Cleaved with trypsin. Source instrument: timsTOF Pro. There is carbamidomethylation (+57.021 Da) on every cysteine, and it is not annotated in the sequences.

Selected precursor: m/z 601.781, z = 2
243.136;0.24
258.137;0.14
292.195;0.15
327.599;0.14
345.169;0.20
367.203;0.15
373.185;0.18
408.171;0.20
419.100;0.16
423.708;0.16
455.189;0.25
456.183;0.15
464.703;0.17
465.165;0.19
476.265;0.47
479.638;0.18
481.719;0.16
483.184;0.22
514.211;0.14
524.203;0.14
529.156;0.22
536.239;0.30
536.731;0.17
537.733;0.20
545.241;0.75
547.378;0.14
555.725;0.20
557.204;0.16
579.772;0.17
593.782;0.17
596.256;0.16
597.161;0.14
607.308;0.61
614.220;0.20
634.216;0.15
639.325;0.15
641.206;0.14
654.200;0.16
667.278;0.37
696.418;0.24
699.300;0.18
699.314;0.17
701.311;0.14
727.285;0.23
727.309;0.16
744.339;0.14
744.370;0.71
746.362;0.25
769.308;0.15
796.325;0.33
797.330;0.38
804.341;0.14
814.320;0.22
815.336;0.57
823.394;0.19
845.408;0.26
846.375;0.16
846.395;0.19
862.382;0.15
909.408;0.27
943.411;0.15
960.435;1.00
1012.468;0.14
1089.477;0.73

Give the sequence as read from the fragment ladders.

A neutral mass of 1201.547 Da follows from the precursor at m/z 601.781 with charge 2+.

In the y series, reading runs from the C-terminus and begins at water plus a proton (19.018):
y? 476.265: +457.247 = residues left unassigned
y? 607.308: +131.043 = M
y? 744.370: +137.062 = H
y? 845.408: +101.038 = T
y? 960.435: +115.027 = D
y? 1089.477: +129.042 = E
Step from the final y ion to the whole peptide (MH+): 113.08 = L/I

The b ladder begins at 1.007 (a proton) and is read from the N-terminus:
b2 243.136: +242.129 = a gap, perhaps E + L/I, or K + N
b? 596.256: +353.120 = residues left unassigned
b? 727.309: +131.053 = M
Step from the last b ion to MH+ less water: 457.24 = residues left unassigned

These steps get as far as LEDTHM<457.247>, leaving the gaps open. L = Leu or Ile.

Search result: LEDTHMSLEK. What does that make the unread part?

457.247: SLEK, 457.254 by calculation
Its calculated mass is 1201.565 Da, and the precursor gives 1201.547.

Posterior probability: 99%
Marked peaks: 960.44: y8 | 545.24: y9++ | 1089.48: y9 | 744.37: y6 | 607.31: y5 | 476.27: y4 | 796.33: b7-H2O | 536.24: y9-H2O++ | 909.41: b8-H2O | 845.41: y7 | 243.14: b2 | 814.32: b7 | 536.73: y9-NH3++ | 596.26: b5 | 727.31: b6 | 943.41: y8-NH3 | 258.14: y2-H2O